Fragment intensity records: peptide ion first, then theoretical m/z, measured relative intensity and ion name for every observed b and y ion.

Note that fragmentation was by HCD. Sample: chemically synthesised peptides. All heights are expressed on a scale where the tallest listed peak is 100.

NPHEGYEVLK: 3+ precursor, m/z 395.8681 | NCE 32
147.113: 100.0 y1
180.136: 5.0 y3++
260.197: 78.0 y2
268.117: 1.0 b5++
326.189: 2.0 y5++
349.162: 4.0 b3
359.265: 51.0 y3
487.751: 30.0 y8++
488.308: 37.0 y4
535.226: 6.0 b5
536.277: 11.0 y9++
651.371: 4.0 y5
698.289: 4.0 b6
708.393: 10.0 y6
827.332: 3.0 b7
837.435: 16.0 y7
974.494: 4.0 y8

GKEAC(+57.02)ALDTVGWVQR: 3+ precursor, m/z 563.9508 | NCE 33
175.119: 11.0 y1
186.124: 6.0 b2
294.666: 1.0 y4++
303.178: 8.0 y2
309.139: 1.0 b6++
315.166: 2.0 b3
365.681: 1.0 b7++
386.203: 3.0 b4
402.246: 24.0 y3
473.719: 4.0 b9++
546.234: 3.0 b5
588.325: 19.0 y4
617.271: 9.0 b6
645.347: 100.0 y5
730.355: 7.0 b7
744.415: 11.0 y6
845.382: 5.0 b8
946.430: 7.0 b9
960.490: 5.0 y8
1045.498: 1.0 b10
1102.520: 1.0 b11

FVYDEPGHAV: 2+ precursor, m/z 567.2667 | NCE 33
189.123: 1.0 y2
247.144: 41.0 b2
326.182: 24.0 y3
383.204: 7.0 y4
410.207: 1.0 b3
480.257: 100.0 y5
525.234: 2.0 b4
609.299: 16.0 y6
724.326: 21.0 y7
887.389: 57.0 y8
986.458: 5.0 y9

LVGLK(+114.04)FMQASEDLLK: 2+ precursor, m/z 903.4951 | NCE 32
147.113: 14.0 y1
213.160: 18.0 b2
260.197: 14.0 y2
270.181: 40.0 b3
373.281: 9.0 y3
383.265: 6.0 b4
488.308: 14.0 y4
617.350: 6.0 y5
625.403: 13.0 b5
704.383: 28.0 y6
712.366: 25.0 y11++
768.908: 11.0 y12++
772.472: 10.0 b6
775.420: 36.0 y7
797.419: 26.0 y13++
846.953: 15.0 y14++
903.478: 72.0 y8
1034.519: 75.0 y9
1181.587: 100.0 y10
1423.725: 33.0 y11
1593.830: 14.0 y13

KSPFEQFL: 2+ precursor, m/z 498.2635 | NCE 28
132.102: 82.0 y1
216.134: 19.0 b2
279.170: 81.0 y2
295.153: 8.0 b5++
313.187: 3.0 b3
359.182: 24.0 b6++
407.229: 7.0 y3
432.716: 7.0 b7++
460.255: 14.0 b4
536.271: 2.0 y4
589.298: 26.0 b5
717.357: 100.0 b6
780.393: 12.0 y6
864.425: 61.0 b7

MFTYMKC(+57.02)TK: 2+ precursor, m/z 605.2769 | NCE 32
147.113: 14.0 y1
248.160: 8.0 y2
279.116: 47.0 b2
334.167: 3.0 y5++
380.164: 22.0 b3
408.191: 40.0 y3
415.699: 15.0 y6++
466.222: 41.0 y7++
536.286: 35.0 y4
539.757: 38.0 y8++
543.227: 3.0 b4
667.327: 53.0 y5
830.390: 56.0 y6
931.438: 100.0 y7
962.393: 2.0 b7
1063.441: 2.0 b8
1078.506: 23.0 y8